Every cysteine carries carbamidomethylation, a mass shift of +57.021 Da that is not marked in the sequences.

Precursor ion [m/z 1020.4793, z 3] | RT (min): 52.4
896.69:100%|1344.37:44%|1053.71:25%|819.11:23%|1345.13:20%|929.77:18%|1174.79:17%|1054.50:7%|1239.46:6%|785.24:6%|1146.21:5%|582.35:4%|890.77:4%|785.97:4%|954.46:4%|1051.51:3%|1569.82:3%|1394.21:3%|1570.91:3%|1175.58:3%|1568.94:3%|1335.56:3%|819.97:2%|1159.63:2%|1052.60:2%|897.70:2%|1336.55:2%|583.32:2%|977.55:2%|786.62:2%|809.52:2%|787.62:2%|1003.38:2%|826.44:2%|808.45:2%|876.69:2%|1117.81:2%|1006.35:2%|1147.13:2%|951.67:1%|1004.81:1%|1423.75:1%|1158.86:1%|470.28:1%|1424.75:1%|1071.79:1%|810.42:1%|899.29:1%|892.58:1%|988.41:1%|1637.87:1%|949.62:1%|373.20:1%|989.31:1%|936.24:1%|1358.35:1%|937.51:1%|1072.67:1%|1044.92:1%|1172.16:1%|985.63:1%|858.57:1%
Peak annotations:
- 819.11: y14++
- 896.69: y24+++
- 929.77: y25+++
- 954.46: b9
- 1051.51: b10
- 1052.60: b10 13C
- 1053.71: y18++
- 1146.21: y20++
- 1174.79: y21++
- 1239.46: y22++
- 1344.37: y24++
Matches:
* SWVPLEGGQPEQDPSYCDDRIVADVAR (prob. 99%)
Mods: only the fixed ones
Formula: C131H199N37O46S
Theoretical neutral mass: 3058.4091 Da
Precursor error: +2.3 ppm
Backbone bonds with an ion: 8 of 26
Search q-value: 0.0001
Neutral mass: 3058.416 Da

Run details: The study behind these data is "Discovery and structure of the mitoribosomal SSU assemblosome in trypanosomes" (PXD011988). The sample was obtained from Trypanosoma brucei brucei TREU927. Recorded for this sample: strain: TREU927; material: affinity-purified mitoribosomal small subunit assembly intermediate. The enzyme used for digestion was trypsin. Measured on LTQ Orbitrap Elite. The fragment scans are low resolution (about ±0.5 m/z).